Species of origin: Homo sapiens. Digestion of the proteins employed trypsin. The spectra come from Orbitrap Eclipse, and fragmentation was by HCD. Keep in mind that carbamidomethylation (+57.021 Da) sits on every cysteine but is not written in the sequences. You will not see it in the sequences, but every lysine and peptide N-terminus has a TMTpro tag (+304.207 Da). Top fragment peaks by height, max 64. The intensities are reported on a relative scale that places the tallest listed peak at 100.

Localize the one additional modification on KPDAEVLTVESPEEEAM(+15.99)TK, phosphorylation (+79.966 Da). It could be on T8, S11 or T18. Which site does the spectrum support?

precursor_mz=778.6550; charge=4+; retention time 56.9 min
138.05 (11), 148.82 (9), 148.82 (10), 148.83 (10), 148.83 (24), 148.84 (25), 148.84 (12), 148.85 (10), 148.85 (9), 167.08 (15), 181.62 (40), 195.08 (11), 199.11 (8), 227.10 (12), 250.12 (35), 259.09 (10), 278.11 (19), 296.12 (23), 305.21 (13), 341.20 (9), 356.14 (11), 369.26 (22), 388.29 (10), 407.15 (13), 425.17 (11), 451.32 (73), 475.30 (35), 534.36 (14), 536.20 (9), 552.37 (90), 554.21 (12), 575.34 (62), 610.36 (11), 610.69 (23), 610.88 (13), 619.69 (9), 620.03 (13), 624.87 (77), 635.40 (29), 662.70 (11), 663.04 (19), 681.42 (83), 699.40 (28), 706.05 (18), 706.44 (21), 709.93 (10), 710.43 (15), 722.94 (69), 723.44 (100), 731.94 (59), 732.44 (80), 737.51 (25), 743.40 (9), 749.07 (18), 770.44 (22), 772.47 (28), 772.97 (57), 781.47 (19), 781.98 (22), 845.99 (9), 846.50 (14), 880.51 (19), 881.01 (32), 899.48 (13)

Ion evidence (b8 2+ at 731.94, b9 2+ at 781.47 and b10 2+ at 845.99) fits S11, not T8. y2 at 552.37, y3 at 699.40 and y4 at 770.44 can be matched with the modification on S11, but not with it on T18. The peptide is KPDAEVLTVES(+79.97)PEEEAM(+15.99)TK, with the modification on S11.

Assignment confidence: 98%
Fragment annotation: 199.11 -> PE-CO internal, 227.10 -> PE internal, 259.09 -> EE internal, 305.21 -> tag ion, 341.20 -> y3-H2O 2+, 356.14 -> PEE internal, 369.26 -> b1 2+, 451.32 -> y1, 475.30 -> b3 2+, 534.36 -> y2-H2O, 552.37 -> y2, 575.34 -> b5 2+, 624.87 -> b6 2+, 635.40 -> y3-CH4SO, 681.42 -> b7 2+, 699.40 -> y3, 706.44 -> y4-CH4SO, 722.94 -> b8-H2O 2+, 723.44 -> b8-H2O 2+ 13C, 731.94 -> b8 2+, 732.44 -> b8 2+ 13C, 737.51 -> b1, 770.44 -> y4, 772.47 -> b9-H2O 2+, 781.47 -> b9 2+, 781.98 -> b9 2+ 13C, 845.99 -> b10 2+, 846.50 -> b10 2+ 13C, 880.51 -> b11-H3PO4 2+, 881.01 -> b11-H3PO4 2+ 13C, 899.48 -> y5